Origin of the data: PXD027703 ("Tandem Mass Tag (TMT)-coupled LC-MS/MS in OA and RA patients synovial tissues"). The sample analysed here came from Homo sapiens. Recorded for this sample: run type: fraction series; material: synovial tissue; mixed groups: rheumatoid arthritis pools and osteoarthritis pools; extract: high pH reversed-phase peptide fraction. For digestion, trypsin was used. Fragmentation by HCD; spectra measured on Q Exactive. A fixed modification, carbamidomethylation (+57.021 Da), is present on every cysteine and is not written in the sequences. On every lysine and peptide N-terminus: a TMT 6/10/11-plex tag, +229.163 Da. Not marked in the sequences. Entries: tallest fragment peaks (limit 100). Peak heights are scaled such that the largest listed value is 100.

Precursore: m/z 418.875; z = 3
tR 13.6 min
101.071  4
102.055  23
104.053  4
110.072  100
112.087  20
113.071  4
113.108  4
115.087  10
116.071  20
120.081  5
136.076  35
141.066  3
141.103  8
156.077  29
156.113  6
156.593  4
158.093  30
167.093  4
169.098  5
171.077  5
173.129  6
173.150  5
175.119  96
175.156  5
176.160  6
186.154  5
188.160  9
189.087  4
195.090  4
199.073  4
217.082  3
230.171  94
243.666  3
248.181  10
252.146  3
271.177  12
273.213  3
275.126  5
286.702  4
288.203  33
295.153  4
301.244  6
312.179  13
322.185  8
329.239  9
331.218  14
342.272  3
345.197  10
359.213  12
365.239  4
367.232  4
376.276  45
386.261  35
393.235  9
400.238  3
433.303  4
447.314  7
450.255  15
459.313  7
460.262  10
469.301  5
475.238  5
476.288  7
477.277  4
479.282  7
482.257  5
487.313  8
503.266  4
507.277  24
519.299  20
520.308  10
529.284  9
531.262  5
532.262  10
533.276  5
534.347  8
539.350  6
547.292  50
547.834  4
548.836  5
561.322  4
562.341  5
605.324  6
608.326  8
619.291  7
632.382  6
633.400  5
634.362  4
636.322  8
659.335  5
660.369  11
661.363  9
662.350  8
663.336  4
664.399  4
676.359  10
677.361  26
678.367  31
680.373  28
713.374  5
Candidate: YGGESGYHR, 0.99
Elemental formula: C52[13C]4H80N15[15N]O17
Calculated monoisotopic mass: 1253.5992 Da
Intensity explained: 41%
Bond coverage: 8 of 8
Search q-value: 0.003
Species: Homo sapiens
Measured neutral mass: 1253.603 Da
Cleavage: one end was not made by the enzyme
Fragment assignments:
110.072 Imm-H
175.119 y1
230.171 cleaved tag
136.076 Imm-Y
158.093 y1-NH3
507.277 b3
102.055 Imm-E
112.087 Imm-R-NH3
450.255 b2
312.179 y2
532.262 y4
393.235 b1
608.326 a4
636.322 b4
479.282 a3
619.291 y5
475.238 y3
365.239 a1
295.153 y2-NH3
156.593 y2++